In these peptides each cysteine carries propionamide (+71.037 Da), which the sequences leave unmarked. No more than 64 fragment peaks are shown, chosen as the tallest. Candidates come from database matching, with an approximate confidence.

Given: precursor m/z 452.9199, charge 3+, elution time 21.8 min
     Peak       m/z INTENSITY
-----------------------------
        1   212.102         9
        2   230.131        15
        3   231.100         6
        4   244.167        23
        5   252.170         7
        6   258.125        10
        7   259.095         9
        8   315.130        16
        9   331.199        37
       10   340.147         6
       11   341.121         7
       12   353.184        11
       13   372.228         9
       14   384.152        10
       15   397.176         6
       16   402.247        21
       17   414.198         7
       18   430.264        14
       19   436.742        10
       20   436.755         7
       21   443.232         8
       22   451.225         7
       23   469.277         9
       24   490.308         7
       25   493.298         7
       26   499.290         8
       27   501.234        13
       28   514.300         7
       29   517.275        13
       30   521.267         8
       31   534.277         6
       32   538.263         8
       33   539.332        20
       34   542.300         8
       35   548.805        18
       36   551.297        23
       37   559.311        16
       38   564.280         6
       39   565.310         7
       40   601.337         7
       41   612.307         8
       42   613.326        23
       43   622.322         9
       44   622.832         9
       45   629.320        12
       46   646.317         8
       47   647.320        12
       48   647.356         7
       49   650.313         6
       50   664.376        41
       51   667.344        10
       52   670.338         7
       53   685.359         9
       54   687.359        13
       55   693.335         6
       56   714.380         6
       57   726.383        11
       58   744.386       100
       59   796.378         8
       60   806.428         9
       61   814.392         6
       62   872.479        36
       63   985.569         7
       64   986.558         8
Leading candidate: IEELKGQEVSPK
ID confidence: 0.99
Modified residues: none; Formula: C59H101N15O21; Theoretical neutral mass: 1355.7296 Da; Precursor error: +6.1 ppm; Species: Homo sapiens
Marked peaks: 244.167 = y(2), 315.130 = GQE internal, 331.199 = y(3), 414.198 = GQEV internal, 430.264 = y(4), 436.742 = y(8)++, 548.805 = y(10)-H2O++, 559.311 = y(5), 613.326 = y(11)-H2O++, 622.322 = y(11)++, 670.338 = y(6)-NH3, 687.359 = y(6), 726.383 = y(7)-H2O, 744.386 = y(7), 872.479 = y(8), 985.569 = y(9)

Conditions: Taxon: Homo sapiens. Recorded for this sample: material: cerebral cortex; clinical group: chronic traumatic encephalopathy; extract: sarkosyl-insoluble fraction. Proteolysis: trypsin. Acquisition was done on timsTOF Pro.